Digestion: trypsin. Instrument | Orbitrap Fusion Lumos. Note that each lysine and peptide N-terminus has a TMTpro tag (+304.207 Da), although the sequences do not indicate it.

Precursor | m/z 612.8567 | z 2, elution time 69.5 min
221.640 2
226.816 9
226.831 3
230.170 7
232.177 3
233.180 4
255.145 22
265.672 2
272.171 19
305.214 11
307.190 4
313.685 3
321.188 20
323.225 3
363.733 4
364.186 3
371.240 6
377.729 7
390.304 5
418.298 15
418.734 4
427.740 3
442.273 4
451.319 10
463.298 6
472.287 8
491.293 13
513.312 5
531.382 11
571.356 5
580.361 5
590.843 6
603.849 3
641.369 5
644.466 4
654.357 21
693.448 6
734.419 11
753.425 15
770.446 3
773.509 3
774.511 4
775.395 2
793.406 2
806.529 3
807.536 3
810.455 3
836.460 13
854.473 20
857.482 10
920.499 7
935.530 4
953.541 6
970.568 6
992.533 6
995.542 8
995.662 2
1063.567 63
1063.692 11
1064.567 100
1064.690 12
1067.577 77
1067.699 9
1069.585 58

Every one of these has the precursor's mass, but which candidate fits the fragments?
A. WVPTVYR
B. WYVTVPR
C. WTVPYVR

Best fit: B

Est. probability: 99%
Interpreted peaks:
- y(2), 272.171
- y(3), 371.240
- y(4), 472.287
- y(5), 571.356
- y(6), 734.419
- b(1), 491.293
- b(2), 654.357
- b(3), 753.425
- b(4), 854.473
- b(5), 953.541
- y(2)-NH3, 255.145
- b(4)-H2O, 836.460
- b(5)-H2O, 935.530
- a(1), 463.298
- p-H2O^2, 603.849
- internal YVT, 364.186
- tag ion, 305.214